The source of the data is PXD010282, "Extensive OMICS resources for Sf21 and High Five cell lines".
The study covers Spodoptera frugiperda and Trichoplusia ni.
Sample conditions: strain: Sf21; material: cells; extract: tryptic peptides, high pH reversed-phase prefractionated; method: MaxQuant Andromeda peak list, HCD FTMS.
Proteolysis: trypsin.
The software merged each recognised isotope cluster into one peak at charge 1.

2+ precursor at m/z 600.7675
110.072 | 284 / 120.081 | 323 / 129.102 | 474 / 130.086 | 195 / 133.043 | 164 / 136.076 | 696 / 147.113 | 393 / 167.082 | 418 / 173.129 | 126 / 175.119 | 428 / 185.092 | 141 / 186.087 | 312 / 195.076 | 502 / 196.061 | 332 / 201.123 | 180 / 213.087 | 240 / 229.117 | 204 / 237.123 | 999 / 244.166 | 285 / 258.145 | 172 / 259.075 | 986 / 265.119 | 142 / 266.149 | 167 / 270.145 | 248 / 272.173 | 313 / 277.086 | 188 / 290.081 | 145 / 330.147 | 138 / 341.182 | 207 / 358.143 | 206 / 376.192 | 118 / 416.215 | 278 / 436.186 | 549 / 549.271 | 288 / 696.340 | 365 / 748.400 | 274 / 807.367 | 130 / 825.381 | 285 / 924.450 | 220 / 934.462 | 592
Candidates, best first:
  EM(ox)VEFLC(cam)EK (0.99)
Formula: C51H81N11O18S2
Calculated mass: 1199.5202 Da
Share of listed intensity explained: 41%
Backbone bonds with an ion: 6 of 8
Precursor neutral mass: 1199.520 Da
Order not shown by the fragments: E1-M2, C7-E8
Annotated peaks:
Imm-F 120.081
y1-H2O 129.102
y1-NH3 130.086
Imm-C(cam) 133.043
y1 147.113
b2-CH4SO 213.087
y2-H2O 258.145
b2-H2O 259.075
b2 277.086
b3-H2O 358.143
y3 436.186
y4 549.271
y5 696.340
y6-H2O 807.367
y6 825.381
y7 924.450